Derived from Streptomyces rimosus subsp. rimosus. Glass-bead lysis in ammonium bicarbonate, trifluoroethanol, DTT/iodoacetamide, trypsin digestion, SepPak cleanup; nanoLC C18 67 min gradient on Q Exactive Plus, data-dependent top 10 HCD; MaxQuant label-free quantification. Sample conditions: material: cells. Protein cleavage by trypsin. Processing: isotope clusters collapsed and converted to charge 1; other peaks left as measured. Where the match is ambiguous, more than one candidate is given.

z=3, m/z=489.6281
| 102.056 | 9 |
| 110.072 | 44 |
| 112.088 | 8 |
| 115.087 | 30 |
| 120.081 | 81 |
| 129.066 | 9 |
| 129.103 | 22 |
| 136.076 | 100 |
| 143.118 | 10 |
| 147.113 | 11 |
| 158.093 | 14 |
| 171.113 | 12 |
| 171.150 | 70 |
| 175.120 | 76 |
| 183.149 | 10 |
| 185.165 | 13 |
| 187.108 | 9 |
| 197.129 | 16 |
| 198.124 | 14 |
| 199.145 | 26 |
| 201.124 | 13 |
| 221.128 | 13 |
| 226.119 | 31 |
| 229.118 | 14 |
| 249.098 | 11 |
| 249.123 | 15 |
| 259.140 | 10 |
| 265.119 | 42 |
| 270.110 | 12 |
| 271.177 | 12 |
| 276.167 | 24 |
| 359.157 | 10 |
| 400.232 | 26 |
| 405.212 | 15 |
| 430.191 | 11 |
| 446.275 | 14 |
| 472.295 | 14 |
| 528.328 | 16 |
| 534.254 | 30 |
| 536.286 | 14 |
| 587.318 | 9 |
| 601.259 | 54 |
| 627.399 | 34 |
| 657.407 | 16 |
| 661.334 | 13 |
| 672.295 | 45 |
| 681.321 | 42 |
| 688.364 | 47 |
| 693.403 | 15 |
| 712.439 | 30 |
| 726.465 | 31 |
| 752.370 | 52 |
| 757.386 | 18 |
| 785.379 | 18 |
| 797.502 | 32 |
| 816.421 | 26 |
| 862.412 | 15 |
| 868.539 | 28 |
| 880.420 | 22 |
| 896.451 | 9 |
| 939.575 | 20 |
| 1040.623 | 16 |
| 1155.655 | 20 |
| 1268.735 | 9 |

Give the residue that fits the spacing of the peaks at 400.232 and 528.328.
A difference of 128.096 is observed; it matches lysine (K), residue mass 128.095.

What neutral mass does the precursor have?
1465.862 Da, calculated as (m/z − 1.00728) × 3.

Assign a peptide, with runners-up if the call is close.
{"VVIDTAAAVVKPGAR": "confident"}

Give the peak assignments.
112.09 immonium R-NH3 | 158.09 y1-NH3 | 171.15 a2 | 175.12 y1 | 199.15 b2 | 226.12 internal PGA | 359.16 internal DTAA | 400.23 y4 | 528.33 y5 | 627.40 y6 | 726.47 y7 | 797.50 y8 | 868.54 y9 | 939.58 y10 | 1040.62 y11 | 1155.66 y12 | 1268.74 y13

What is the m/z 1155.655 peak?
m/z 1155.655 represents y12, namely the last 12 residues (DTAAAVVKPGAR), charge 1+.